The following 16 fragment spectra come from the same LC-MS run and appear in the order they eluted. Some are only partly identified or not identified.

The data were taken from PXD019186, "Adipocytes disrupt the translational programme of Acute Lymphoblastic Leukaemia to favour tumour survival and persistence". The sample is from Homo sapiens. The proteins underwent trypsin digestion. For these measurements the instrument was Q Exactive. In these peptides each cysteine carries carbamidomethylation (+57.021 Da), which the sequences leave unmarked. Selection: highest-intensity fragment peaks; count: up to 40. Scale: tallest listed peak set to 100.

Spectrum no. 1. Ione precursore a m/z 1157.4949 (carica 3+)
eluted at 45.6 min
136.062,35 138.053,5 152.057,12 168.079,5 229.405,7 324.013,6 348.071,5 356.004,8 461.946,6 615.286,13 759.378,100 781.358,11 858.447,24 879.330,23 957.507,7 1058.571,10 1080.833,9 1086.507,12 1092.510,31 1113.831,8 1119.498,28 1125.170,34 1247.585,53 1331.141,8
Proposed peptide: SSSQRS[Phospho]PS[Phospho]PGPNHTSNSSNASNATVVPQNSSAR - speculative, 35%; alternatively S[Phospho]SSQRSPS[Phospho]PGPNHTSNSSNASNATVVPQNSSAR - speculative, 5%; alternatively SS[Phospho]SQRSPS[Phospho]PGPNHTSNSSNASNATVVPQNSSAR - speculative, 5%; alternatively SSS[Phospho]QRSPS[Phospho]PGPNHTSNSSNASNATVVPQNSSAR - speculative, 5%
Localization is not certain.
Labelled peaks (top candidate):
y7: 759.378
y25²⁺: 1247.585
y8: 858.447
b8-H3PO4: 879.330
b6-H3PO4: 615.286
y10: 1058.571
y9: 957.507

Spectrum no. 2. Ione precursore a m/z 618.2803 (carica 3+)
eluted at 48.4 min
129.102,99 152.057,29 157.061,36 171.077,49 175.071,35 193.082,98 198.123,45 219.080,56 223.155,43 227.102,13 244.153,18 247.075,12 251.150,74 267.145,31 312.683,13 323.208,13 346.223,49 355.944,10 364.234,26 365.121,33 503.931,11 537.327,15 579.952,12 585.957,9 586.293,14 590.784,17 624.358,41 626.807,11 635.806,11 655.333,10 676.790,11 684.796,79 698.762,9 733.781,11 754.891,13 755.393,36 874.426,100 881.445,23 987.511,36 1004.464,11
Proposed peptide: DMSLKDS[Phospho]GSDLSHRPK - tentative, 40%; alternatively DMSLKDSGS[Phospho]DLSHRPK - speculative, 35%; alternatively DMS[Phospho]LKDSGSDLSHRPK - speculative, 15%
Localization is not certain.
Labelled peaks (top candidate):
y1-H2O: 129.102
a2: 219.080
y5: 624.358
y11-H3PO4²⁺: 590.784
y4: 537.327
y14-H3PO4²⁺: 754.891
y5²⁺: 312.683
b2: 247.075

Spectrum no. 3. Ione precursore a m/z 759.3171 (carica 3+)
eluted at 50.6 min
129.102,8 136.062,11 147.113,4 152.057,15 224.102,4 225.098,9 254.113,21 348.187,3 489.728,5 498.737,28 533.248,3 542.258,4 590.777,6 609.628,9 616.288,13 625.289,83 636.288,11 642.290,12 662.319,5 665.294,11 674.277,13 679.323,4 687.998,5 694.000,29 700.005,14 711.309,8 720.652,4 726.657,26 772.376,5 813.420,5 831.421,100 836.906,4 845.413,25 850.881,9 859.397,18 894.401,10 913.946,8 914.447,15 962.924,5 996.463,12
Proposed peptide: S[Phospho]PSHSSSNRPFT[Phospho]PPTSTGGSK - tentative, 60%; alternatively S[Phospho]PSHSS[Phospho]SNRPFTPPTSTGGSK - speculative, 10%; alternatively S[Phospho]PSHSSS[Phospho]NRPFTPPTSTGGSK - speculative, 10%; alternatively SPS[Phospho]HSSSNRPFT[Phospho]PPTSTGGSK - speculative, 5%
Localization is not certain.
Labelled peaks (top candidate):
y9: 831.421
prec-H3PO4³⁺: 726.657
y17-H3PO4²⁺: 845.413
b3-H3PO4: 254.113
y10-H3PO4: 914.447
b12-H3PO4²⁺: 674.277
y18³⁺: 642.290
y17²⁺: 894.401
internal SH: 225.098
y16²⁺: 850.881
y18-H3PO4²⁺: 913.946
y1-H2O: 129.102
y18²⁺: 962.924
y1: 147.113
y4: 348.187

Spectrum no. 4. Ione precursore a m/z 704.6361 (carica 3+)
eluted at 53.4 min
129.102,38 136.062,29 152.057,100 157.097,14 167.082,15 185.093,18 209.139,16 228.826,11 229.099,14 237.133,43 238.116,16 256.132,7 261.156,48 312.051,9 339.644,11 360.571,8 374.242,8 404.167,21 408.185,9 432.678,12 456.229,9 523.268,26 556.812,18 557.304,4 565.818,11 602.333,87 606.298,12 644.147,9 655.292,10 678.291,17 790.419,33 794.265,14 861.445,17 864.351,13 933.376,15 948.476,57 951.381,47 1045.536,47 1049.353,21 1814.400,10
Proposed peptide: HVSTS[Phospho]SDEGSPSASTPMINK - speculative, 30%; alternatively HVS[Phospho]TSSDEGSPSASTPMINK - speculative, 25%; alternatively HVSTSS[Phospho]DEGSPSASTPMINK - speculative, 20%; alternatively HVST[Phospho]SSDEGSPSASTPMINK - speculative, 15%
Localization is not certain.
Labelled peaks (top candidate):
y5: 602.333
y9: 948.476
y2: 261.156
y10: 1045.536
b2: 237.133
y1-H2O: 129.102
y7: 790.419
y10²⁺: 523.268
b10-H2O: 1049.353
internal SP: 185.093
y8: 861.445
a2: 209.139
internal SP-H2O: 167.082
b7: 794.265
internal SP-CO: 157.097
internal PM: 229.099
internal PMIN: 456.229
y3: 374.242

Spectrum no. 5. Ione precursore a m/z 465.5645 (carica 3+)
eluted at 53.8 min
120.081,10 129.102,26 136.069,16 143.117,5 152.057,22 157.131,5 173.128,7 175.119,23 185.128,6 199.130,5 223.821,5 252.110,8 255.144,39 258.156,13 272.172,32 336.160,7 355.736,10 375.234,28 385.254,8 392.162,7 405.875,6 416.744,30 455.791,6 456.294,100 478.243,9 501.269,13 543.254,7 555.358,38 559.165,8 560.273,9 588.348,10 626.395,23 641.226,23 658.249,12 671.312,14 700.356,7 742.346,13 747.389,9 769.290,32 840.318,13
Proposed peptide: RTS[Phospho]SEQAVALPR - tentative, 60%; alternatively RTSS[Phospho]EQAVALPR - speculative, 35%
Localization is not certain.
Labelled peaks (top candidate):
y4: 456.294
y2-NH3: 255.144
y5: 555.358
y2: 272.172
b6: 769.290
y1: 175.119
y6: 626.395
b5: 641.226
b6-H3PO4: 671.312
b7-H3PO4: 742.346
b7: 840.318
b2: 258.156
y3: 385.254
b5-H3PO4: 543.254
b6-H3PO4²⁺: 336.160
internal AL: 185.128

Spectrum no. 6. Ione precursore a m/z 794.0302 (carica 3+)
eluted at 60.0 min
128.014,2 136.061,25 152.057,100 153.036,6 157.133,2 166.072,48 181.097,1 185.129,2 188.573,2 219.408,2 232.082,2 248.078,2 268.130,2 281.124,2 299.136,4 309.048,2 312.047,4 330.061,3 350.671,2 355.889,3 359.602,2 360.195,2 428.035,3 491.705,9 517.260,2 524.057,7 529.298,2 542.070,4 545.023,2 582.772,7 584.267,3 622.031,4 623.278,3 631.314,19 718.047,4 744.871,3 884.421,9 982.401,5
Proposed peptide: ALSSAVQASPTSPGGSPSS[Phospho]PSSGQR - fair, 80%; alternatively ALSSAVQASPTSPGGSPS[Phospho]SPSSGQR - speculative, 5%
Localization is not certain.
Labelled peaks (top candidate):
y6: 631.314
y9²⁺: 491.705
y9-H3PO4: 884.421
y9: 982.401
b2: 185.129
b6: 529.298
y7-H3PO4²⁺: 350.671
y3: 360.195
a2: 157.133

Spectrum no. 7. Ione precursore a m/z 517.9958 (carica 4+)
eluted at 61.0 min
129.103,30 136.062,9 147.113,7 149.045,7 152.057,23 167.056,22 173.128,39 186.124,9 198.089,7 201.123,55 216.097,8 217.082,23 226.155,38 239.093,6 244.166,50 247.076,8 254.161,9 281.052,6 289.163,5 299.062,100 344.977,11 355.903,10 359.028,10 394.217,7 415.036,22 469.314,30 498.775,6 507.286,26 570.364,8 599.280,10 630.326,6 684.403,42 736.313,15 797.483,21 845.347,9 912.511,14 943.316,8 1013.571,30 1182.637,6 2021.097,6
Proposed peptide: GKS[Phospho]ESQMDITDINTPKPK - tentative, 50%; alternatively GKSES[Phospho]QMDITDINTPKPK - tentative, 50%
Localization is not certain.
Labelled peaks (top candidate):
y2: 244.166
y6: 684.403
y2-H2O: 226.155
y4: 469.314
y9: 1013.571
y1-H2O: 129.103
y9²⁺: 507.286
y7: 797.483
y8: 912.511
b6-H3PO4: 599.280
b2: 186.124
b8-H3PO4: 845.347
y5: 570.364
b8: 943.316
y1: 147.113
y9-NH3²⁺: 498.775

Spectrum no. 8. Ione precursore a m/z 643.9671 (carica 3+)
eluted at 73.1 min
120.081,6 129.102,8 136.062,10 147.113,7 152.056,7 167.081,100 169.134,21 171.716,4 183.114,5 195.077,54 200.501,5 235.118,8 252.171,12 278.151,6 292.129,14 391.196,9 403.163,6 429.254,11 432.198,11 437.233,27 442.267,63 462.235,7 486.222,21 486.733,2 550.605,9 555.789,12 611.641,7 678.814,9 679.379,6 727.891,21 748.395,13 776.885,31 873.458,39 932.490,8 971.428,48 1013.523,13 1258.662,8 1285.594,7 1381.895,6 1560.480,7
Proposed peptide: LS[Phospho]PPVASGGIPHQS[Phospho]PPTK - good, 90%
Bond coverage: 7 of 17
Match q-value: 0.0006
Labelled peaks:
y4: 442.267
y8: 971.428
y8-H3PO4: 873.458
y15²⁺: 776.885
y8-H3PO4²⁺: 437.233
y8²⁺: 486.222
y15-H3PO4²⁺: 727.891
b9-H3PO4: 748.395
y16³⁺: 550.605
y13²⁺: 678.814
y1-H2O: 129.102
internal PH: 235.118
y13-H3PO4: 1258.662
y12: 1285.594
y1: 147.113
b2-H3PO4: 183.114

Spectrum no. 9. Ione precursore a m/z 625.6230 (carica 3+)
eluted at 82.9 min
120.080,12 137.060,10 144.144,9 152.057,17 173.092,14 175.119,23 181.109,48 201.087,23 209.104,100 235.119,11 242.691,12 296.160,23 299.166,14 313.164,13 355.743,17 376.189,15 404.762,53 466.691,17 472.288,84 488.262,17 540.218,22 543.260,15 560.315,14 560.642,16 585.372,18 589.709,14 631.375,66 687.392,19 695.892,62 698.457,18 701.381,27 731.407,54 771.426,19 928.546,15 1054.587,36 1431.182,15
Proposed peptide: HAPS[Phospho]LHGS[Phospho]TELLPLSR - good, 90%; alternatively HAPS[Phospho]LHGST[Phospho]ELLPLSR - speculative, 5%
Localization is not certain.
Bond coverage: 6 of 15
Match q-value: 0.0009
Labelled peaks (top candidate):
b2: 209.104
y4: 472.288
a2: 181.109
y10-H3PO4: 1054.587
y1: 175.119
b10-H3PO4²⁺: 540.218
y6: 698.457
y5: 585.372
b5-H3PO4: 488.262
y8: 928.546
b6-H3PO4²⁺: 313.164

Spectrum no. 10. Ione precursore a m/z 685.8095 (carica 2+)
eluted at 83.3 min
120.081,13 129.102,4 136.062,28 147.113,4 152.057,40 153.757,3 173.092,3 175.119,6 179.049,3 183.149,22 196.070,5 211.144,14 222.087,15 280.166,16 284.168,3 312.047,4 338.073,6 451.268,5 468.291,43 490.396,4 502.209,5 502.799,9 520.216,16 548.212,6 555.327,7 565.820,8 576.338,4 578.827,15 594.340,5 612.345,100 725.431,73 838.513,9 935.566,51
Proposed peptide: S[Phospho]TS[Phospho]PIIGSPPVR - tentative, 55%; alternatively ST[Phospho]S[Phospho]PIIGSPPVR - tentative, 40%
Localization is not certain.
Labelled peaks (top candidate):
y6: 612.345
y7: 725.431
y9: 935.566
y4: 468.291
internal PI-CO: 183.149
internal PI: 211.144
y10-H3PO4²⁺: 502.799
y8: 838.513
y5: 555.327
b3-H3PO4: 338.073
y1: 175.119
b5-H3PO4: 548.212
y6-H2O: 594.340
y4-NH3: 451.268

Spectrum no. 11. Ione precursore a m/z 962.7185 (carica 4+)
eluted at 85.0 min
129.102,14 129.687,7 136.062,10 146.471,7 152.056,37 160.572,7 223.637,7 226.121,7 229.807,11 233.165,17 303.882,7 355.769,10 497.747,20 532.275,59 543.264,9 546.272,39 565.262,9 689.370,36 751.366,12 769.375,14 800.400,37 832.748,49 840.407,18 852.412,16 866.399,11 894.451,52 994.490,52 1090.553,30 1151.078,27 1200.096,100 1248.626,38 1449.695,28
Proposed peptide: IFPPETSASVAAT[Phospho]PPPSTASAPAAVNSSASADKPLSNMK - speculative, 20%; alternatively IFPPETSAS[Phospho]VAATPPPSTASAPAAVNSSASADKPLSNMK - speculative, 15%; alternatively IFPPETS[Phospho]ASVAATPPPSTASAPAAVNSSASADKPLSNMK - speculative, 15%; alternatively IFPPET[Phospho]SASVAATPPPSTASAPAAVNSSASADKPLSNMK - speculative, 5%
Localization is not certain.
Labelled peaks (top candidate):
y25²⁺: 1200.096
y18²⁺: 894.451
y26³⁺: 832.748
y12: 1248.626
y25³⁺: 800.400
y6: 689.370
y10: 1090.553
a2: 233.165
y1-H2O: 129.102
internal PLSNM: 543.264

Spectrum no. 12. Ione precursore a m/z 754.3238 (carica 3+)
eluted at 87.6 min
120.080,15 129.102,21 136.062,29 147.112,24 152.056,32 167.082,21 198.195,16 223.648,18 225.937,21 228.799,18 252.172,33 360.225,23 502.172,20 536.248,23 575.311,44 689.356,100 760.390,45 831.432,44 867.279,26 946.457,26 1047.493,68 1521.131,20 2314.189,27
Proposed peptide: VSS[Phospho]PLPS[Phospho]PSAMTDAANSQAAAK - tentative, 45%; alternatively VSSPLPS[Phospho]PS[Phospho]AMTDAANSQAAAK - speculative, 15%; alternatively VS[Phospho]SPLPS[Phospho]PSAMTDAANSQAAAK - speculative, 10%; alternatively VSS[Phospho]PLPSPS[Phospho]AMTDAANSQAAAK - speculative, 10%
Localization is not certain.
Labelled peaks (top candidate):
y7: 689.356
y11: 1047.493
y8: 760.390
y9: 831.432
y6: 575.311
y10: 946.457
y1: 147.112
y4: 360.225
y1-H2O: 129.102

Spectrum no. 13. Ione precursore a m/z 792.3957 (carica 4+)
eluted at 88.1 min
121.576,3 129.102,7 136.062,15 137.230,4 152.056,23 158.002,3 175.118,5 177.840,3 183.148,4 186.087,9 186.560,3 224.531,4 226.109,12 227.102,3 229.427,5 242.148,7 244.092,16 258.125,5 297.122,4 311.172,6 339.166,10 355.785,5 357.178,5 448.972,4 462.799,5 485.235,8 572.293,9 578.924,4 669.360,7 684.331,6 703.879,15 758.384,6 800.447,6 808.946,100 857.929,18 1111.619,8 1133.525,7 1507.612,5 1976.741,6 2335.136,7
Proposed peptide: ENLQPQSSGVQGQVPIS[Phospho]PEPLQRPEMLK - good, 90%
Bond coverage: 6 of 27
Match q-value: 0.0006
Labelled peaks:
y14-H3PO4²⁺: 808.946
y14²⁺: 857.929
b2: 244.092
y12-H3PO4²⁺: 703.879
b3-H2O: 339.166
internal QG: 186.087
y14³⁺: 572.293
y9: 1111.619
b4: 485.235
internal LQ: 242.148
y1-H2O: 129.102
y11²⁺: 669.360
b3: 357.178
internal PE: 227.102

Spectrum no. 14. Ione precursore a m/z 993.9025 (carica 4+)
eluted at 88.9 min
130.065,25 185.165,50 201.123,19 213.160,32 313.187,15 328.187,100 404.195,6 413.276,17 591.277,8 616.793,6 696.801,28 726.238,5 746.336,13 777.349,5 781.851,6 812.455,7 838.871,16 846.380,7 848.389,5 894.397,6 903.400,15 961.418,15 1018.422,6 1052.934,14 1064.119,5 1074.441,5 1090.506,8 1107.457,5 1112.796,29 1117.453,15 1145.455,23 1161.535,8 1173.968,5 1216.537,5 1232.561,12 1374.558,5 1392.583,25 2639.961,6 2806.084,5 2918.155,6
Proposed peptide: VLDIPS[Phospho]KYDWSGAEES[Phospho]DDENAVCAAQNCQRPCK - speculative, 35%; alternatively VLDIPSKY[Phospho]DWSGAEES[Phospho]DDENAVCAAQNCQRPCK - speculative, 25%; alternatively VLDIPSKYDWS[Phospho]GAEES[Phospho]DDENAVCAAQNCQRPCK - speculative, 25%
Localization is not certain.
Labelled peaks (top candidate):
b3: 328.187
a2: 185.165
b2: 213.160
y11²⁺: 696.801
y11: 1392.583
y14²⁺: 838.871
y15²⁺: 903.400
y19-H3PO4²⁺: 1117.453
y18-H3PO4²⁺: 1052.934
y12²⁺: 746.336
y10: 1232.561
y8: 1090.506
y9: 1161.535
y17²⁺: 1018.422
y10²⁺: 616.793
y13²⁺: 781.851
y3: 404.195
y15-H2O²⁺: 894.397
y6: 848.389

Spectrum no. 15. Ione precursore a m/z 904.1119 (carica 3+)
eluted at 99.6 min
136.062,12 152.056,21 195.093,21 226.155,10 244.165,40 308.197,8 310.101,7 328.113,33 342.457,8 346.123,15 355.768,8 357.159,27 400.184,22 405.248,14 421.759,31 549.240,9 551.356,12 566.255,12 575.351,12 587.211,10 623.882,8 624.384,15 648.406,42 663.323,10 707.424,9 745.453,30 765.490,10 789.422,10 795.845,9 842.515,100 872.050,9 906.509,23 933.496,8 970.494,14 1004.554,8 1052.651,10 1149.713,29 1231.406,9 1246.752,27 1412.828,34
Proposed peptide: ESEVCPVPTNSPS[Phospho]PPPLPPPPPLPK - tentative, 55%; alternatively ESEVCPVPTNS[Phospho]PSPPPLPPPPPLPK - tentative, 40%
Localization is not certain.
Labelled peaks (top candidate):
y8: 842.515
y6: 648.406
y2: 244.165
y14-H3PO4: 1412.828
b3-H2O: 328.113
y8²⁺: 421.759
y7: 745.453
y11: 1149.713
y12: 1246.752
internal VCP: 357.159
y18-H3PO4²⁺: 906.509
internal PTNS: 400.184
b3: 346.123
internal PPPL: 405.248
y5: 551.356
y11²⁺: 575.351
b5-H2O: 587.211
y2-H2O: 226.155
y10: 1052.651
y12²⁺: 623.882
internal PPL: 308.197
y20-H3PO4²⁺: 1004.554

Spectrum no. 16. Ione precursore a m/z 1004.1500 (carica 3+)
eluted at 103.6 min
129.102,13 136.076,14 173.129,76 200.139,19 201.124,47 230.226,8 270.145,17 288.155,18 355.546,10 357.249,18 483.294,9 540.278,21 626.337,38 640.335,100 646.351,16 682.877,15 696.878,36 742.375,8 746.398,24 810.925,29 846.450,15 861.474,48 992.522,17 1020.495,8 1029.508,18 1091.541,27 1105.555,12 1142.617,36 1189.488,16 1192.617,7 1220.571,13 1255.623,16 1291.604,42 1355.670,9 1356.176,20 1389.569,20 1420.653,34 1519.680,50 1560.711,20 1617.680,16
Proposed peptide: SVGAQKDTYTMKEVLFY[Phospho]LGQYIM[Oxidation]TK - speculative, 35%
Labelled peaks:
Y immonium: 136.076
y19²⁺: 1220.571
y1-H2O: 129.102